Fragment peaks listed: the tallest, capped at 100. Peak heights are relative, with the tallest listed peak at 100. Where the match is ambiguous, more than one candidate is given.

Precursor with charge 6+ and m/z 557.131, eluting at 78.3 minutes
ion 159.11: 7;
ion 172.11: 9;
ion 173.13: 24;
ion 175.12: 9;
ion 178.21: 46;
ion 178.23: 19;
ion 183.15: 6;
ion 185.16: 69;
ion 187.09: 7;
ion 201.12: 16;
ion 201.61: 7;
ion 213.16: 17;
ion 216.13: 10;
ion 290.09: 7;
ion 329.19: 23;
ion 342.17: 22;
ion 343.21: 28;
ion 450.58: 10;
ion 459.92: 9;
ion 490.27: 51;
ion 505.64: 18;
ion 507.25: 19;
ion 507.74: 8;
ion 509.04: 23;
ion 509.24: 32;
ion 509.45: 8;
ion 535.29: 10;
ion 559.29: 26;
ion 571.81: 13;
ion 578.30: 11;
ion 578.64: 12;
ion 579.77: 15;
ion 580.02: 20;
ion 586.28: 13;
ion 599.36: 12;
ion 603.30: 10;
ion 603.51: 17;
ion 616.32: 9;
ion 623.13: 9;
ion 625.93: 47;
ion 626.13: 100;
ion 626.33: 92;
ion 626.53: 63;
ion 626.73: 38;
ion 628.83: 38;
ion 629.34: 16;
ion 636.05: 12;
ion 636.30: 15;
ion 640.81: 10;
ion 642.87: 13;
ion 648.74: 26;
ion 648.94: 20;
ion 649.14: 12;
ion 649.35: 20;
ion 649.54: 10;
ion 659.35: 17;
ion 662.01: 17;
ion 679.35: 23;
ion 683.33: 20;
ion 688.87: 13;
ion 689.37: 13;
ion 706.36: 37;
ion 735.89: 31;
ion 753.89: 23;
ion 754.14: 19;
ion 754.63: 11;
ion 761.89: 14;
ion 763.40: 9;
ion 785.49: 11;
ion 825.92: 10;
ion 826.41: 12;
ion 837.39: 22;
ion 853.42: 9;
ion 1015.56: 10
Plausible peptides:
  VILGAHREVHLEPHVQEIEVSKMFSEPAR, high
Intensity explained: 18%
Cleavages seen: 10 of 28
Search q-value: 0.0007
Taxon: Macaca mulatta
Neutral mass: 3336.742 Da
Order not fixed by the main ion series: V1-I2, L3-E12, P13-V15, E17-I18, E19-K22, S25-E26, P27-A28
What each peak is: a2 at 185.16, y6 at 706.36, y3 at 343.21, y5 at 559.29, y7 at 837.39, y17+++ at 662.01, b2 at 213.16, y13++ at 761.89, y14++ isotope at 826.41, y11++ at 640.81, y14++ at 825.92, y1 at 175.12, y3++ at 172.11

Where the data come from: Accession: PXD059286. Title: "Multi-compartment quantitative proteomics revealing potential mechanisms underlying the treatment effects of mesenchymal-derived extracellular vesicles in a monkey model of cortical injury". Sample origin: Macaca mulatta. Conditions of this sample: material: depleted plasma; health: cortical injury of primary motor cortex; time: 14 days after injury (before second infusion). Peptides were produced with trypsin as the protease. The instrument in this experiment was Orbitrap Fusion Lumos; ions were fragmented by HCD.